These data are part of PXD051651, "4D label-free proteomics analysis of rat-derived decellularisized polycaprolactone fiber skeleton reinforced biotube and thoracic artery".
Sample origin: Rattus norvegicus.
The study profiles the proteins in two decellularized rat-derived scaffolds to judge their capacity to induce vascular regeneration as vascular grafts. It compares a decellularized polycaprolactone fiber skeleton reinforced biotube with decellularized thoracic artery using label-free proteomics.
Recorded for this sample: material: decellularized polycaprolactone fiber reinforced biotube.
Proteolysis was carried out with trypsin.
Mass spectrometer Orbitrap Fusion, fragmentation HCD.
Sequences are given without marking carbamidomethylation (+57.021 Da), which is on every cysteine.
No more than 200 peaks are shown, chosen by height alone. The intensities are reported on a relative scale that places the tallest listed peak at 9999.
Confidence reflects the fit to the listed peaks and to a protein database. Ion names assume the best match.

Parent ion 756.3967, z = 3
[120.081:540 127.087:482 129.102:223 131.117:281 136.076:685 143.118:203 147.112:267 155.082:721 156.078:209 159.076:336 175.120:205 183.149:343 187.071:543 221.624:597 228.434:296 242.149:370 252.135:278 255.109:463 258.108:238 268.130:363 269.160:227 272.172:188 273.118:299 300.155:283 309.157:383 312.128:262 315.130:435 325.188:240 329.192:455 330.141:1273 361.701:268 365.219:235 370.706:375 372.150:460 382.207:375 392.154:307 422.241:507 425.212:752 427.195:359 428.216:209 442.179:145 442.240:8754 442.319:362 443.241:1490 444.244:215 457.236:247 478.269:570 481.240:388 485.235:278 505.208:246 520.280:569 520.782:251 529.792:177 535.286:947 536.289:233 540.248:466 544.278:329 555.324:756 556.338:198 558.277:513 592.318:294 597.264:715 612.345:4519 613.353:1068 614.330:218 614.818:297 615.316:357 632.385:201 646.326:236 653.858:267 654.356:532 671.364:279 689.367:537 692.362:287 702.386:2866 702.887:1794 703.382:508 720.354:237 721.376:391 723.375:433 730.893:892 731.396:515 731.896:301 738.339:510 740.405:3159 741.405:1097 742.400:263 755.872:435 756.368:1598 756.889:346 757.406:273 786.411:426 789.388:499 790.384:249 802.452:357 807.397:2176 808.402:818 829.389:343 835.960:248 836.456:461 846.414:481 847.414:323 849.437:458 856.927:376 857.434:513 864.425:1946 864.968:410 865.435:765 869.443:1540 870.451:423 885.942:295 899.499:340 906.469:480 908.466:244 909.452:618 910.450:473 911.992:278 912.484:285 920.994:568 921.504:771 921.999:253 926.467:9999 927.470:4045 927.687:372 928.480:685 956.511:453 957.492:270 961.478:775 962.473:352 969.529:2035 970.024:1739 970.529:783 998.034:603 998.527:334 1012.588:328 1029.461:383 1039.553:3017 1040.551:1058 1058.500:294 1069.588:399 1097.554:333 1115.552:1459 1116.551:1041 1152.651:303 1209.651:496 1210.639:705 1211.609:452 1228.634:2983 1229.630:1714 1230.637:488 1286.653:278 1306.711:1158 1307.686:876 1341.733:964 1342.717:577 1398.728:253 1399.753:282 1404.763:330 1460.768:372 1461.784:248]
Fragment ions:
* 127.09 = GP-CO internal
* 155.08 = GP internal
* 159.08 = GE-CO internal
* 175.12 = y1
* 187.07 = GE internal
* 221.62 = y4(2+)
* 252.14 = GPP internal
* 255.11 = b3-H2O
* 258.11 = EQ internal
* 268.13 = GPP(ox) internal
* 272.17 = y2
* 273.12 = b3
* 300.16 = IGE internal
* 309.16 = GPPG internal
* 312.13 = b4-H2O
* 315.13 = GEQ internal
* 325.19 = GPIG internal
* 329.19 = y3
* 330.14 = b4
* 365.22 = PIGP internal
* 370.71 = y7(2+)
* 372.15 = GEQG internal
* 425.21 = y4-NH3
* 427.20 = b5
* 428.22 = IGEQ internal
* 442.24 = y4
* 443.24 = y4 iso1
* 444.24 = y4 iso2
* 478.27 = PP(ox)GPI internal
* 520.28 = y10(2+)
* 520.78 = y10(2+) iso1
* 535.29 = PP(ox)GPIG internal
* 536.29 = PP(ox)GPIG internal iso1
* 540.25 = b6
* 555.32 = y5
* 597.26 = b7
* 612.35 = y6
* 613.35 = y6 iso1
* 653.86 = y13(2+)
* 702.39 = y14(2+)
* 702.89 = y14(2+) iso1
* 723.38 = y7-NH3
* 730.89 = y15(2+)
* 731.40 = y15(2+) iso1
* 731.90 = y15(2+) iso2
* 740.41 = y7
* 741.41 = y7 iso1
* 789.39 = b9-H2O
* 807.40 = b9
* 808.40 = b9 iso1
* 835.96 = y17(2+)
* 836.46 = y17(2+) iso1
* 846.41 = b10-H2O
* 847.41 = b10-H2O iso1
* 864.43 = b10
* 865.44 = b10 iso1
* 869.44 = y8
* 870.45 = y8 iso1
* 908.47 = y9-H2O
* 909.45 = y9-NH3
* 910.45 = y9-NH3 iso1
* 911.99 = y19-H2O(2+)
* 920.99 = y19(2+)
* 921.50 = y19(2+) iso1
* 922.00 = y19(2+) iso2
* 926.47 = y9
* 927.47 = y9 iso1
* 928.48 = y9 iso2
* 961.48 = b11
* 962.47 = b11 iso1
* 969.53 = y20(2+)
* 970.02 = y20(2+) iso1
* 970.53 = y20(2+) iso2
* 998.03 = y21(2+)
* 1039.55 = y10
* 1040.55 = y10 iso1
* 1097.55 = b13-H2O
* 1115.55 = b13
* 1116.55 = b13 iso1
* 1152.65 = y11
* 1209.65 = y12
* 1210.64 = b14-H2O
* 1211.61 = b14-NH3
* 1228.63 = b14
* 1229.63 = b14 iso1
* 1230.64 = b14 iso2
* 1306.71 = y13
* 1341.73 = b15
* 1398.73 = b16
* 1460.77 = y15
* 1461.78 = y15 iso1
Call: GSQGPP(ox)GPIGPPGLIGEQGIP(ox)GPR, probable, 85%
Modifications: oxidation on P6 and oxidation on P21
Formula: C99H159N29O32
Monoisotopic mass: 2266.1706 Da
Matched intensity: 79%
Cleavages seen: 20 of 23